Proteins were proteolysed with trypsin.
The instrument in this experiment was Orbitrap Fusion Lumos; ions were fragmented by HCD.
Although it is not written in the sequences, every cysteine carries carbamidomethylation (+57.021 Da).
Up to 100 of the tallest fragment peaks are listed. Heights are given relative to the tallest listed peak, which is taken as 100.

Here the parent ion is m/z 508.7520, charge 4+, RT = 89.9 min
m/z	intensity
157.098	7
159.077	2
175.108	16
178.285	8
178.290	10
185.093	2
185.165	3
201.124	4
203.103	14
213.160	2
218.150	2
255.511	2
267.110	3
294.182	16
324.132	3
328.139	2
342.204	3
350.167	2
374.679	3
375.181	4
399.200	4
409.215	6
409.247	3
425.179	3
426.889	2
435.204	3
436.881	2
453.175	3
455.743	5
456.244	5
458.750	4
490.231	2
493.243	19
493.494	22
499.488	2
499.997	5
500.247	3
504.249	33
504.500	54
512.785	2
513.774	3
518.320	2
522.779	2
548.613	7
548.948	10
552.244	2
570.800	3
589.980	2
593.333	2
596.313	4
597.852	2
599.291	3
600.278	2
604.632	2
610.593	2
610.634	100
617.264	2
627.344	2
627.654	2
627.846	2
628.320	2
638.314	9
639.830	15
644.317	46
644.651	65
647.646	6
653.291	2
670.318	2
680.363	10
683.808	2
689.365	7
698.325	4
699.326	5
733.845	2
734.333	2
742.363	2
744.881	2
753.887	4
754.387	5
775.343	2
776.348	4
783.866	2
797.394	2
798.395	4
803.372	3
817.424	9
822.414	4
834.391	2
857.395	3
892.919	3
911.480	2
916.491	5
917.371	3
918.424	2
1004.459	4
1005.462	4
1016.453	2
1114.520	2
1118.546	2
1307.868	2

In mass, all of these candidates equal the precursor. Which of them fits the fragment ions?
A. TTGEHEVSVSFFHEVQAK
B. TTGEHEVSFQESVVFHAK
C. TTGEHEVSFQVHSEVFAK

C; TTGEHEVSFQVHSEVFAK. A count of matched b and y ions gives 12 for A, 16 for B and 20 for C.

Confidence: 99%
Annotated peaks: 159.077 is internal TG, 175.108 is a2, 185.093 is b2-H2O, 201.124 is y2-NH3, 203.103 is b2, 218.150 is y2, 267.110 is internal EH, 324.132 is internal GEH, 328.139 is b6(2+), 409.215 is y7(2+), 425.179 is internal TGEH, 426.889 is y11(3+), 453.175 is internal GEHE, 458.750 is y8(2+), 504.249 is prec-H2O(4+), 504.500 is prec-NH3(4+), 513.774 is y9-H2O(2+), 522.779 is y9(2+), 548.613 is y14(3+), 548.948 is y14(3+) isotope, 593.333 is y5, 596.313 is y10(2+), 610.634 is y16(3+), 639.830 is y11(2+), 644.317 is y17(3+), 644.651 is y17(3+) isotope, 680.363 is y6, 689.365 is y12(2+), 744.881 is y13-H2O(2+), 753.887 is y13(2+), 754.387 is y13(2+) isotope, 776.348 is b14-NH3(2+), 817.424 is y7, 822.414 is y14(2+), 834.391 is b15(2+), 916.491 is y8